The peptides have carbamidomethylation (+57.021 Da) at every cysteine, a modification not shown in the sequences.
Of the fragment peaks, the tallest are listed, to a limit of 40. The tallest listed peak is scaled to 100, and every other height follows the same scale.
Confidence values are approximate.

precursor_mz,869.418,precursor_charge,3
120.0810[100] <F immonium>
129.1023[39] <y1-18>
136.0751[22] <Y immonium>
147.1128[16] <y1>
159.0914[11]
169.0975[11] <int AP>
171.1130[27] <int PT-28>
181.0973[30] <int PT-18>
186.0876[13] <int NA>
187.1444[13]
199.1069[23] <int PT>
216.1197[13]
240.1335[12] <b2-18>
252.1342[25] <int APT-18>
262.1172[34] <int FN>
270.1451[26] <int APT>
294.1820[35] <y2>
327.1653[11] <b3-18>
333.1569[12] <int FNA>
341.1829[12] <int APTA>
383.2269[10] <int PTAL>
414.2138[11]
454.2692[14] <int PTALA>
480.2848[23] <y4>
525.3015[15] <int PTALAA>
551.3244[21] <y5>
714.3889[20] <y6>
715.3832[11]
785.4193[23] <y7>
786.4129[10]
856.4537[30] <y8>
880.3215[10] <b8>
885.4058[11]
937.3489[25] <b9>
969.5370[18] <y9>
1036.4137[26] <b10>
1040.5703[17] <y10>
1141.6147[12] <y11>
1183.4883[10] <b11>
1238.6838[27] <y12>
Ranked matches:
1) KESSCGCAGVFNAPTALAAYASVFK (99%)
Modifications: only the fixed ones
Elemental formula: C114H176N30O36S2
Monoisotopic mass: 2605.2305 Da
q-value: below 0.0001
Organism: Proteus mirabilis

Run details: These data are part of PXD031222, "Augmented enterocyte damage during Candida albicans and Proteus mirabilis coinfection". Species listed for the study: Candida albicans and Proteus mirabilis HI4320. Conditions of this sample: strain: HI4320; medium: KBM cell culture medium; treatment: none (unconditioned medium); time: 5 h. Peptides were generated by digestion with trypsin. The instrument in this experiment was Q Exactive HF.